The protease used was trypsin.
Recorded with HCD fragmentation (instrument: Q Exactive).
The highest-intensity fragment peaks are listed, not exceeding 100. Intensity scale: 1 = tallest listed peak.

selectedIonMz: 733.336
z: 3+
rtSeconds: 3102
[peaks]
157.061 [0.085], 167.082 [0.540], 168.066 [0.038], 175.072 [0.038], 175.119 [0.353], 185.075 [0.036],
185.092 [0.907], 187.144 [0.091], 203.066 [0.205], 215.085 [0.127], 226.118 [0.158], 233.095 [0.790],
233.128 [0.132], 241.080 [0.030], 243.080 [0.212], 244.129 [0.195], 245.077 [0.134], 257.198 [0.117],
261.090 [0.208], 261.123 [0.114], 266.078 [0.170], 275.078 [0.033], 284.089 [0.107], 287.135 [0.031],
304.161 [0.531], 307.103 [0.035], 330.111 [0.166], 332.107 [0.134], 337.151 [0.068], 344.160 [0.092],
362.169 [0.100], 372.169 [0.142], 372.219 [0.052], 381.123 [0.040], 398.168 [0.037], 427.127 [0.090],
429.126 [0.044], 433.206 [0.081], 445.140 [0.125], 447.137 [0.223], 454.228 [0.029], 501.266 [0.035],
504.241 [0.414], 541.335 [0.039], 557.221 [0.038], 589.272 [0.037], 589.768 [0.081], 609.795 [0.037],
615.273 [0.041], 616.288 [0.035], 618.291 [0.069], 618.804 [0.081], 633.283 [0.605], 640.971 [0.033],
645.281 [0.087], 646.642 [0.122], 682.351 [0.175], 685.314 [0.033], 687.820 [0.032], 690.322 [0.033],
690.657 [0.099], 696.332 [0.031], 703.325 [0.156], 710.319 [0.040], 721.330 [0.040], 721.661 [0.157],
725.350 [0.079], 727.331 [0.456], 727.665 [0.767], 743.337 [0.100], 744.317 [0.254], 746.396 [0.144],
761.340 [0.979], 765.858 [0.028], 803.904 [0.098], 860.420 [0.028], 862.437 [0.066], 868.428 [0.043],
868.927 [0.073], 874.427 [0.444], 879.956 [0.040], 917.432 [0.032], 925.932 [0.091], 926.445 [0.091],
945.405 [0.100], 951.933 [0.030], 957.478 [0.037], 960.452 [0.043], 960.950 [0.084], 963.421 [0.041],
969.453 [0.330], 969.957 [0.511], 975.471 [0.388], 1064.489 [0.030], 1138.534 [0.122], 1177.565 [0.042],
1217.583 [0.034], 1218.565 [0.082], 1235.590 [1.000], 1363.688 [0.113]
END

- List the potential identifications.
  EMSDEDKKPYTIQEAEER, secure

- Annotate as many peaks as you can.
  {"y(10)": 1235.590, "y(6)": 761.340, "a(2)": 233.095, "precursor-NH3³⁺": 727.665, "y(5)": 633.283, "y(2)": 304.161, "y(16)²⁺ M+1": 969.957, "precursor-H2O³⁺": 727.331, "y(7)": 874.427, "y(4)": 504.241, "y(8)": 975.471, "y(1)": 175.119, "y(16)²⁺": 969.453, "y(6)-NH3": 744.317, "internal SDED": 447.137, "b(2)-H2O": 243.080, "b(2)": 261.090, "internal SD": 203.066, "internal DK": 244.129, "y(11)²⁺": 682.351, "b(3)-H2O": 330.111, "y(12)²⁺": 746.396, "y(6)-H2O²⁺": 372.169, "internal SDE": 332.107, "internal DE": 245.077, "internal PY-CO": 233.128, "b(4)-H2O": 445.140, "y(16)³⁺": 646.642, "y(9)": 1138.534, "internal KK": 257.198, "internal PY": 261.123, "y(11)": 1363.688, "y(6)-H2O": 743.337, "b(8)-H2O": 945.405, "internal PYT": 362.169, "y(13)²⁺": 803.904, "internal PYT-H2O": 344.160, "y(15)²⁺": 925.932, "y(16)-NH3²⁺": 960.950, "y(10)-NH3": 1218.565, "y(3)": 433.206, "y(14)²⁺ M+1": 868.927, "y(10)²⁺": 618.291, "y(16)-H2O²⁺": 960.452, "y(14)²⁺": 868.428, "b(8)": 963.421, "y(5)-H2O": 615.273, "b(12)-H2O²⁺": 710.319, "internal SD-CO": 175.072, "y(10)-NH3²⁺": 609.795, "y(8)-H2O": 957.478, "internal EDKK": 501.266, "y(10)-H2O": 1217.583, "y(17)³⁺": 690.322, "y(15)-NH3²⁺": 917.432, "y(2)-NH3": 287.135}